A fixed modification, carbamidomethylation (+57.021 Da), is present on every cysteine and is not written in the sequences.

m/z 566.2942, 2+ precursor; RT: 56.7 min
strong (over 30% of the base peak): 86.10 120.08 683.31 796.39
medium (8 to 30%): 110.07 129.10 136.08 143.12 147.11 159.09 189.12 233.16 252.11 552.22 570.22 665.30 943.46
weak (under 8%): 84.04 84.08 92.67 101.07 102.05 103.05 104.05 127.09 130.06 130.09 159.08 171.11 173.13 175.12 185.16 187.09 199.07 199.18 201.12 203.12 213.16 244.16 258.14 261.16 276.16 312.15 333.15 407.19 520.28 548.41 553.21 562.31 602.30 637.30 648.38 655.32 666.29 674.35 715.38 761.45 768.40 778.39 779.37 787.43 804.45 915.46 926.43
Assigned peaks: 86.10 -> immonium L/I; 110.07 -> immonium H; 120.08 -> immonium F; 171.11 -> y2-H2O+; 173.13 -> internal SI-CO; 189.12 -> y2+; 201.12 -> internal SI; 233.16 -> internal LF-CO; 252.11 -> b2+; 258.14 -> internal GSI; 261.16 -> internal LF; 333.15 -> b7-H2O++; 552.22 -> b6-H2O+; 570.22 -> b6+; 655.32 -> a7+; 665.30 -> b7-H2O+; 683.31 -> b7+; 768.40 -> a8+; 778.39 -> b8-H2O+; 779.37 -> b8-NH3+; 796.39 -> b8+; 926.43 -> b9-NH3+; 943.46 -> b9+
Leading candidate: HNSSGSILFLG
Confidence: very high, 99%
Modified residues: none | Chemical formula: C50H78N14O16 | Mass error: +1.6 ppm | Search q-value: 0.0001 | Protein: Leukocyte elastase inhibitor (SERPINB1, P30740) | Protein positions: 364-374 | Neutral mass: 1130.574 Da | Peptide ends: one end was not made by the enzyme | Order taken from the database: H1-N2, S3-S6, L10-G11

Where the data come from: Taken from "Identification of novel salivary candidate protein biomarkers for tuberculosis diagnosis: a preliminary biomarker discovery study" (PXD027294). The sample derives from Homo sapiens. Salivary proteins methanol/chloroform precipitated, FASP trypsin digestion, C18 desalting; nanoLC C18 (60 min 6-40% acetonitrile gradient) on Q Exactive Orbitrap, top-10 data-dependent acquisition, positive mode. Recorded for this sample: material: saliva. Proteolytic enzyme: trypsin. The mass spectrometer used was Q Exactive, with HCD as the fragmentation method.